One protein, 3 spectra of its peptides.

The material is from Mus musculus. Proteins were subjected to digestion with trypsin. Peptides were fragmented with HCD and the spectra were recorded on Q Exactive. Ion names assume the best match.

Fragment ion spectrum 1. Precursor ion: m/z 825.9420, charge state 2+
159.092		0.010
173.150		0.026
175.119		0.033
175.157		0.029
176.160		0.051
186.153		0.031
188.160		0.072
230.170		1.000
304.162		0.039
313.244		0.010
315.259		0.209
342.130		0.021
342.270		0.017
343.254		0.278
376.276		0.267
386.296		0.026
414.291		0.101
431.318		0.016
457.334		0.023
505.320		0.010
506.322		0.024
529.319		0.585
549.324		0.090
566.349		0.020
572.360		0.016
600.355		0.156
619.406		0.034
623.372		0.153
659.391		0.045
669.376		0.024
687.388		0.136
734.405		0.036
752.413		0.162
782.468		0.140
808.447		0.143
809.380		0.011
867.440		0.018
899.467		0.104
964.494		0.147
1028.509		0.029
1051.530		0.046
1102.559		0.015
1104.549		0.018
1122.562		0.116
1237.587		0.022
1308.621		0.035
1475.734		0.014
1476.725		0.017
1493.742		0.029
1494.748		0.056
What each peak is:
376.276  y1
566.349  y2
623.372  y3
752.413  y4
867.440  y5
964.494  y6
1051.530  y7
1122.562  y8
1237.587  y9
1308.621  y10
343.254  b1
414.291  b2
529.319  b3
600.355  b4
687.388  b5
899.467  b7
1028.509  b8
549.324  y2-NH3
734.405  y4-H2O
1104.549  y8-H2O
669.376  b5-H2O
315.259  a1
386.296  a2
572.360  a4
659.391  a5
342.130  PDE internal
159.092  W immonium
230.170  tag ion
Hits:
1) (+229.16)-IADASPDEGW(+3.99)K(+229.16), probability 90%

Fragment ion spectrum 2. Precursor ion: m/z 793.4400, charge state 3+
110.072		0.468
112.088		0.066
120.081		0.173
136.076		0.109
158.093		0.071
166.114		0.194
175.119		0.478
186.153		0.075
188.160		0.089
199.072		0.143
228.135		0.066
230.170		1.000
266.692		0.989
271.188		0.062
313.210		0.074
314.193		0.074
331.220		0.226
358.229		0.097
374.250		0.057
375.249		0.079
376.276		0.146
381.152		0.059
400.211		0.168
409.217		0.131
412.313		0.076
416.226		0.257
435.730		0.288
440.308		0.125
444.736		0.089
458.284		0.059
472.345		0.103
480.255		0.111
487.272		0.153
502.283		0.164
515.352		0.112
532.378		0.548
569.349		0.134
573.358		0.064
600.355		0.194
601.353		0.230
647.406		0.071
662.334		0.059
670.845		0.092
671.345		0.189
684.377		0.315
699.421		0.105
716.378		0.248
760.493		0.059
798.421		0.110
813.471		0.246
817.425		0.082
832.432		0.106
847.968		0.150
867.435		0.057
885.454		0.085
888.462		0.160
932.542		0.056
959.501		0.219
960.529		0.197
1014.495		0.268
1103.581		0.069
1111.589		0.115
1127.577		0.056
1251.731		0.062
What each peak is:
175.119  y1
532.378  y2
266.692  y2++
647.406  y3
760.493  y4
1251.731  y8
847.968  y13++
440.308  b2
569.349  b3
684.377  b4
798.421  b6
885.454  b7
1014.495  b8
1127.577  b9
158.093  y1-NH3
515.352  y2-NH3
867.435  b7-H2O
412.313  a2
112.088  R-NH3 immonium
136.076  Y immonium
230.170  tag ion
Hits:
1) (+229.16)-PLEDGGSEITNYIIDK(+229.16)R, probability 99%

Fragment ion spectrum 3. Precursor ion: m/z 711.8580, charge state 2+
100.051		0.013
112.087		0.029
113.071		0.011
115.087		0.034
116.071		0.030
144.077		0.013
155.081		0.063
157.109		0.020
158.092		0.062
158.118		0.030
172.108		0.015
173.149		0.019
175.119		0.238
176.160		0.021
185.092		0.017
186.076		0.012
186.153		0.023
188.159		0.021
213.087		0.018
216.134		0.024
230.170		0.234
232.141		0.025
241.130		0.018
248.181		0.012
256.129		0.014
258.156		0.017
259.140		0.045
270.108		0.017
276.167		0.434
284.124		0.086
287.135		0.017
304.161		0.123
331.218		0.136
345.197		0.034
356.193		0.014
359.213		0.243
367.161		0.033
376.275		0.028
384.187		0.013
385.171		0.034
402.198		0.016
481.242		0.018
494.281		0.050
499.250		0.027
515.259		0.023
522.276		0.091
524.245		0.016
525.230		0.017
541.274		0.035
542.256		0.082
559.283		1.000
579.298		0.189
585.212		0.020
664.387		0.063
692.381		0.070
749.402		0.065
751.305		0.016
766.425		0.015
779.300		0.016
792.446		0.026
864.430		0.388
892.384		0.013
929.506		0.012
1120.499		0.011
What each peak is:
175.119  y1
276.167  y2
559.283  y5
359.213  b1
522.276  b2
579.298  b3
692.381  b4
749.402  b5
864.430  b6
157.109  y1-H2O
158.092  y1-NH3
258.156  y2-H2O
259.140  y2-NH3
541.274  y5-H2O
542.256  y5-NH3
524.245  y10-NH3++
331.218  a1
494.281  a2
664.387  a4
155.081  PG internal
185.092  DP-CO internal
213.087  DP internal
270.108  GDP internal
284.124  PGE internal
385.171  PGET internal
112.087  R-NH3 immonium
230.170  tag ion
Hits:
1) (+229.16)-EYGIGDPGETR, probability 99%

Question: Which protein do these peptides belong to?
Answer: Titin (Ttn, A2ASS6).